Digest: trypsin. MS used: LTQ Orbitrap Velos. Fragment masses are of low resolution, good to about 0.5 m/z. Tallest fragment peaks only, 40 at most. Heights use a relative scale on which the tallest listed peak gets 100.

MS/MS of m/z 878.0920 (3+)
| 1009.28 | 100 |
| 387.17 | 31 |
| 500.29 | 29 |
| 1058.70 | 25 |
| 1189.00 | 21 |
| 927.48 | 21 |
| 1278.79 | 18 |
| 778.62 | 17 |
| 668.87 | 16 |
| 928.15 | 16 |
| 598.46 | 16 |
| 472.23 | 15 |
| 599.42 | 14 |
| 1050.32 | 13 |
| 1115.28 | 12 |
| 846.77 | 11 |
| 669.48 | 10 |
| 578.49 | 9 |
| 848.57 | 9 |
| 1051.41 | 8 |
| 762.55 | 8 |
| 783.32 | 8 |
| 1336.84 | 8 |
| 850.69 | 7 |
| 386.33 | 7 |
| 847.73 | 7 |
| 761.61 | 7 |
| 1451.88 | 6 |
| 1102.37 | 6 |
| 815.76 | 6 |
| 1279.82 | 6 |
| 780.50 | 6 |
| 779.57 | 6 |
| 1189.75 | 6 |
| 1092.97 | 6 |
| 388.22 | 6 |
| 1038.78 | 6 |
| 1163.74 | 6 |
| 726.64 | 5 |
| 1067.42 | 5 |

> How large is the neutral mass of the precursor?
The value is 2631.254 Da, the product of (m/z − 1.00728) and 3.

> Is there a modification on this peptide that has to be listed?
Yes. To report: carbamidomethylation on C7.

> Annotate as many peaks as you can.
578.49 → y4
778.62 → y6 +TV
1336.84 → y12
1451.88 → y13 +D
726.64 → y13^2
783.32 → y14^2 +I
927.48 → y16^2 +C(+57.02)E
1009.28 → y17^2 +Y
1058.70 → y18^2 +V
1115.28 → y19^2 +L
1189.00 → y20^2 +F
386.33 → b3-H2O
387.17 → b3-NH3
500.29 → b4-NH3
598.46 → b5-H2O
762.55 → b6-NH3
1163.74 → b9-H2O
1278.79 → b10-H2O
388.22 → b3-NH3 13C

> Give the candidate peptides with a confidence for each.
QQFLVYC(+57.02)EIDGSGNGWTVFQKR
Match probability: 0.99

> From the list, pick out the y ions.
y4, y6, y12, y13, y14, y16, y17, y18, y19 and y20.

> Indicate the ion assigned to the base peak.
The signal at m/z 1009.28 is annotated y17^2: the last 17 residues (YCEIDGSGNGWTVFQKR), charge 2+.

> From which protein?
Fibrinogen gamma chain (JEQ12_007052, A0A835ZR75), residues 250 to 271 (not unique: other genes encoding it, 1).

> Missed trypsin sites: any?
The enzyme failed to cut after K21, giving a count of 1.